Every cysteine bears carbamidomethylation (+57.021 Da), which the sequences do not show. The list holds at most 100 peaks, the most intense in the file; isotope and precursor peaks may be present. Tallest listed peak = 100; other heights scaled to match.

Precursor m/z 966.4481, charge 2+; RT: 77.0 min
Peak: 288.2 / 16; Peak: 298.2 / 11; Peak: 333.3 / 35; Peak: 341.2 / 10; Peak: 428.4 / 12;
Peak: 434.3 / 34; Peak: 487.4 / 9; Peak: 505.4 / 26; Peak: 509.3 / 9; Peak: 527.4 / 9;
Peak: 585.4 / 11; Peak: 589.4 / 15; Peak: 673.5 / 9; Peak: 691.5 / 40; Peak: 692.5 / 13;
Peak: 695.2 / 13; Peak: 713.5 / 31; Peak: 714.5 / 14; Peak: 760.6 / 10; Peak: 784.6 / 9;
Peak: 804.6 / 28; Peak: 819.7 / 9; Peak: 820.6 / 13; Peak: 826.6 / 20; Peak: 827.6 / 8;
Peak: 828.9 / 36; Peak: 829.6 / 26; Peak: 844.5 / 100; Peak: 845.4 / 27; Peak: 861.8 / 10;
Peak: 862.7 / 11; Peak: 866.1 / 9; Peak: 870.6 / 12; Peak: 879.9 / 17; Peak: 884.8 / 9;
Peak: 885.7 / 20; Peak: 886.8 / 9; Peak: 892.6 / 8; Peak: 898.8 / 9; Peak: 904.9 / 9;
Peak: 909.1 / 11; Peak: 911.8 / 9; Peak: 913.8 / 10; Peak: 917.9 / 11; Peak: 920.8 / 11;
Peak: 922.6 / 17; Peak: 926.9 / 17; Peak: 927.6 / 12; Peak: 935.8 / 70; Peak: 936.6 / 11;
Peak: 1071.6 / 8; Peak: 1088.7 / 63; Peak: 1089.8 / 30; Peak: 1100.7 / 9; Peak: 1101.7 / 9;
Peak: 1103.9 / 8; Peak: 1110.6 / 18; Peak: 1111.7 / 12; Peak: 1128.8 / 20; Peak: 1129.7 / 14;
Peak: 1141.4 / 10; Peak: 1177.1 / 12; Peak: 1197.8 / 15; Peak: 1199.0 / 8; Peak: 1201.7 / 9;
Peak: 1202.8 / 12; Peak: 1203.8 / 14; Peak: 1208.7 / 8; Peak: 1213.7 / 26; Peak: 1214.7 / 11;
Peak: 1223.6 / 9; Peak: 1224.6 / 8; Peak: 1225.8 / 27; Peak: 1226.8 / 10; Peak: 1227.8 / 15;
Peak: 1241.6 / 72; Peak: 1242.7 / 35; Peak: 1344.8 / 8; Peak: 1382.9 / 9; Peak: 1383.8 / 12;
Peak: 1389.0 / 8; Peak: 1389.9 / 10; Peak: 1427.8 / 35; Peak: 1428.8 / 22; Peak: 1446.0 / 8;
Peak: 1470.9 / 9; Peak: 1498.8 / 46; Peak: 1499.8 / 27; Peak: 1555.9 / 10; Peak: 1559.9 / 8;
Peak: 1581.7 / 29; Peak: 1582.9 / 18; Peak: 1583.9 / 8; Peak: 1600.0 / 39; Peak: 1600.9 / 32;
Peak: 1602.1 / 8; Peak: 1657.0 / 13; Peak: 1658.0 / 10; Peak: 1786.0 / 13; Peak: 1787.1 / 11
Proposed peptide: SSTPNGYDNGIIWATWK, carrying a sodium ion in place of a proton (+21.982 Da) at an undetermined site (90%)
Observed mass: 1930.882 Da
Identified fragments: 333.3 y2 | 434.3 y3 | 487.4 b5 or y4-H2O | 505.4 y4 | 527.4 b6-NH3 | 691.5 y5 | 692.5 y5 13C | 804.6 y6 | 828.9 y14++ | 844.5 b8 | 845.4 b8 13C | 1071.6 y9-NH3 | 1088.7 y9 | 1089.8 y9 13C | 1110.6 b11-H2O | 1111.7 b11-H2O 13C | 1208.7 y10-NH3 | 1213.7 a12 | 1223.6 b12-H2O | 1225.8 y10 | 1226.8 y10 13C | 1241.6 b12 | 1242.7 b12 13C | 1427.8 b13 | 1428.8 b13 13C | 1446.0 y12 | 1498.8 b14 | 1499.8 b14 13C | 1559.9 y13 | 1581.7 b15-H2O | 1582.9 b15-H2O 13C | 1600.0 b15 | 1600.9 b15 13C | 1657.0 y14 | 1658.0 y14 13C | 1786.0 b16 | 1787.1 b16 13C

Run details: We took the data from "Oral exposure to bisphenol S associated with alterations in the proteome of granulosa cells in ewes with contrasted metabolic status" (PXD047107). Sample from Ovis aries. Sample conditions: strain: Ile-de-France; material: granulosa cells from preovulatory follicles; fraction: gel band 3. enzyme=trypsin. Instrument: LTQ Orbitrap Velos. Fragments were measured at unit resolution, so match them within 0.5 m/z.